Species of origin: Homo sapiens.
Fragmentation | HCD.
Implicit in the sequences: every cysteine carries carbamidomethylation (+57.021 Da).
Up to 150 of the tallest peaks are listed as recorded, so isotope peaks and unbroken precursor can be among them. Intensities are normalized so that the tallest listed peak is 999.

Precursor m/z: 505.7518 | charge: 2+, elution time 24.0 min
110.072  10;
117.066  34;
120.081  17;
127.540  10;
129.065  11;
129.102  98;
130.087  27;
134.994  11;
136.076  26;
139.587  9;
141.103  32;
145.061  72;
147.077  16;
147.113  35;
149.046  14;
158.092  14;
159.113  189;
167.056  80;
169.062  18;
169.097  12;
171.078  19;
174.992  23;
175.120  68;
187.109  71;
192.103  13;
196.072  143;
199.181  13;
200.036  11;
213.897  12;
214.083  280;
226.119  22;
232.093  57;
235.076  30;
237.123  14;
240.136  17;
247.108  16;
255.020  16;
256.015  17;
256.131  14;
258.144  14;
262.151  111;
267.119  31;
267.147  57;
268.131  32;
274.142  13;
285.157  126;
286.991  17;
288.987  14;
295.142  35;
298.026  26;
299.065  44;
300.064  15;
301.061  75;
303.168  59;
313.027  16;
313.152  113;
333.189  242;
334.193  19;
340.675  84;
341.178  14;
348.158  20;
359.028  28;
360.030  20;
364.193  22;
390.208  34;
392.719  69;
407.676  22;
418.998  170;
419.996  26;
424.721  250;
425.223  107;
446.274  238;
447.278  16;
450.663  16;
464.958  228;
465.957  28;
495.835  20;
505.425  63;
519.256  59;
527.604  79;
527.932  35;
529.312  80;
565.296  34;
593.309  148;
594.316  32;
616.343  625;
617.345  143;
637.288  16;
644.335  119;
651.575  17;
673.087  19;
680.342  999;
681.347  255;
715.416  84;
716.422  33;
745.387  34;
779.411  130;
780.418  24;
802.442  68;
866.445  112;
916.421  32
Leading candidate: GSSVSM(ox)IASR
Assignment confidence: secure, 99%
Modified residues: oxidation on M6
Chemical formula: C39H71N13O16S
Theoretical neutral mass: 1009.4862 Da
Mass error: +2.8 ppm
Matched intensity: 66%
Cleavages seen: 8 of 9
Source protein: Nuclear autoantigenic sperm protein (NASP, P49321)
Location: 688-697
Protein's organism: Homo sapiens
Observed mass: 1009.489 Da
What each peak is: {"117.066": "a2", "145.061": "b2", "158.092": "y1-NH3", "159.113": "internal SV-CO", "169.097": "internal SV-H2O", "175.120": "y1", "187.109": "internal SV", "214.083": "b3-H2O", "232.093": "b3", "235.076": "internal SM(ox)", "256.131": "internal SSV-H2O", "262.151": "y2", "274.142": "internal SSV", "313.152": "b4-H2O", "333.189": "y3", "334.193": "y3+i", "340.675": "y6^2", "341.178": "y6^2+i", "348.158": "internal SM(ox)I", "390.208": "y7^2", "424.721": "y8-H2O^2", "425.223": "y8-H2O^2+i", "446.274": "y4", "447.278": "y4+i", "529.312": "y5-CH4SO", "593.309": "y5", "594.316": "y5+i", "616.343": "y6-CH4SO", "617.345": "y6-CH4SO+i", "680.342": "y6", "681.347": "y6+i", "715.416": "y7-CH4SO", "716.422": "y7-CH4SO+i", "779.411": "y7", "780.418": "y7+i", "802.442": "y8-CH4SO", "866.445": "y8"}